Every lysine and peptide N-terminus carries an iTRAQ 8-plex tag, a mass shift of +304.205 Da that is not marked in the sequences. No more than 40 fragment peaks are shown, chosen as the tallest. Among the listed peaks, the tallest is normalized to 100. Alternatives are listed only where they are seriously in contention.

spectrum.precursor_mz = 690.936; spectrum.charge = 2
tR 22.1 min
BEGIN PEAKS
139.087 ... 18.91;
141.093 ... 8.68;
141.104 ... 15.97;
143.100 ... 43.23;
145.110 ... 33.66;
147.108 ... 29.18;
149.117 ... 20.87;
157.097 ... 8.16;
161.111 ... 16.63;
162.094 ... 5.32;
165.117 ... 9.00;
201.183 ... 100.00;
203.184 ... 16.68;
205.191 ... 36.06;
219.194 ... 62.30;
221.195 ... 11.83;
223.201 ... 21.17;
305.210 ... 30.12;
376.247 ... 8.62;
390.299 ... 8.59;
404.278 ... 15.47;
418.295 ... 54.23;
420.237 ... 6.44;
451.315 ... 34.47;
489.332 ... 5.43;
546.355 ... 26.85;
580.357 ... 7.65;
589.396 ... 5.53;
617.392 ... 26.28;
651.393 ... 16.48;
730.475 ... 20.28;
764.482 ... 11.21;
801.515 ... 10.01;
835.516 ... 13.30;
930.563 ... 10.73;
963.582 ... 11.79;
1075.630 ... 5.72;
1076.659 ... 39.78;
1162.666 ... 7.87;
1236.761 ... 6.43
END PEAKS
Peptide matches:
- LQAIAEK 98%
Calculated monoisotopic mass: 1379.8598 Da
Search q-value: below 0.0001
Measured neutral mass: 1379.857 Da
Order not fixed by the main ion series: none
Labelled peaks: [(305.210, "cleaved tag"), (390.299, "a1"), (418.295, "b1"), (451.315, "y1"), (546.355, "b2"), (580.357, "y2"), (589.396, "a3"), (617.392, "b3"), (651.393, "y3"), (730.475, "b4"), (764.482, "y4"), (801.515, "b5"), (835.516, "y5"), (930.563, "b6"), (963.582, "y6")]

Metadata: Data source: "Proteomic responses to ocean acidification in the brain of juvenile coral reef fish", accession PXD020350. The sample derives from Acanthochromis polyacanthus. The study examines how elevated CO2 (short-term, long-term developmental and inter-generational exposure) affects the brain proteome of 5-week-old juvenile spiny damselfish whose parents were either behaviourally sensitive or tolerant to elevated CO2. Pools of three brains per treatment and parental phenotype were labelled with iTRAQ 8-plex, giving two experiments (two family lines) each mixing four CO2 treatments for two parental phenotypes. Sample details: material: whole brain; time: juvenile, 5 weeks old; extract: protein, tryptic peptides, SCX fractionated; mixed channels: control and elevated CO2 (short-term, long-term, inter-generational) for sensitive and tolerant parental phenotypes. Protease: trypsin. Acquisition was done on Q Exactive HF.